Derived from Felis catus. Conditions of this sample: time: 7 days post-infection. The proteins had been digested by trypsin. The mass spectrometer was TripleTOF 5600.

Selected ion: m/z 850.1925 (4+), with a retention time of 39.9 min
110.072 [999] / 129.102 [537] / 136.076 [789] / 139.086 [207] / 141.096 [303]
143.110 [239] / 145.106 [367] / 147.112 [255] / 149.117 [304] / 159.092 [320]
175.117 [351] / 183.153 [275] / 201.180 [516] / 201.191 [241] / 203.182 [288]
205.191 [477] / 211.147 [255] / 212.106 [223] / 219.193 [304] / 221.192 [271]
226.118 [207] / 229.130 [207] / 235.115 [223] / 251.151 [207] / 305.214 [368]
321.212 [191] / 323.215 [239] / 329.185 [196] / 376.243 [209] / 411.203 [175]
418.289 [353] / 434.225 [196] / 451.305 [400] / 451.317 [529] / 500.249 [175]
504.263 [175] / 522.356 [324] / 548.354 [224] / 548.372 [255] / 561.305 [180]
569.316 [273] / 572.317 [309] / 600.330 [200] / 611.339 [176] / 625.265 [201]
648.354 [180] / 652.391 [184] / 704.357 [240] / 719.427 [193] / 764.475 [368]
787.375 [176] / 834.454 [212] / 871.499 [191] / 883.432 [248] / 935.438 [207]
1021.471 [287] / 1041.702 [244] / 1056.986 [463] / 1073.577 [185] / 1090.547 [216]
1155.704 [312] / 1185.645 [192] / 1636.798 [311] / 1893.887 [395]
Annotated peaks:
451.317  y(1) +K[+304.2054]
522.356  y(2) +A
764.475  y(4) +IE
719.427  b(4)
834.454  b(5) +D
1636.798  b(12)
1021.471  b(15)(2+) +EEF
1056.986  b(16)(2+) +A
110.072  immonium H
305.214  intact tag
Candidates, best first:
1. [+304.2054]-LSDVDRDGMLDDEEFALASHLIEAK[+304.2054], good
Modifications: an iTRAQ 8-plex tag on the N-terminus and an iTRAQ 8-plex tag on K25
Formula: C133[13C]14H237N37[15N]2O50S
Theoretical neutral mass: 3396.7333 Da
Precursor error: +2.2 ppm
Explained intensity: 22%
Organism: Felis catus
Residues the ladder does not order: L1-V4, R6-D12, E13-F15, L17-L21, I22-E23